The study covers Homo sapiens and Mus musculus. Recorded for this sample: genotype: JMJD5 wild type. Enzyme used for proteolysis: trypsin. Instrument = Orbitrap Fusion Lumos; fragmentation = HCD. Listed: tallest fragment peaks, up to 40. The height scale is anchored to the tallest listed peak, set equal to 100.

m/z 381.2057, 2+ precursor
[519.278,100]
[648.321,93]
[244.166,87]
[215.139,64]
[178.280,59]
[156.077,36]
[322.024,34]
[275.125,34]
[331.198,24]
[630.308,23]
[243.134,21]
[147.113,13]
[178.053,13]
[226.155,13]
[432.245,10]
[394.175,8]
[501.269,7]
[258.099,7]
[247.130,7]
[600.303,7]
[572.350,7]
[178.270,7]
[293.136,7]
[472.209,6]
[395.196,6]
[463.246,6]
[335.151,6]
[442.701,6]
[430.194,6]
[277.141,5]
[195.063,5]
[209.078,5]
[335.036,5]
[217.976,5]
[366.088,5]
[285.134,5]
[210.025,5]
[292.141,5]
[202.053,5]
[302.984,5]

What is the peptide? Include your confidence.
LESTSPK
Confidence: near certain, 99%

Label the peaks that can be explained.
ion	m/z
y(1)+	147.113
y(2)+	244.166
y(3)+	331.198
y(4)+	432.245
y(5)+	519.278
y(6)+	648.321
b(2)+	243.134
y(2)-H2O+	226.155
y(5)-H2O+	501.269
y(6)-H2O+	630.308
a(2)+	215.139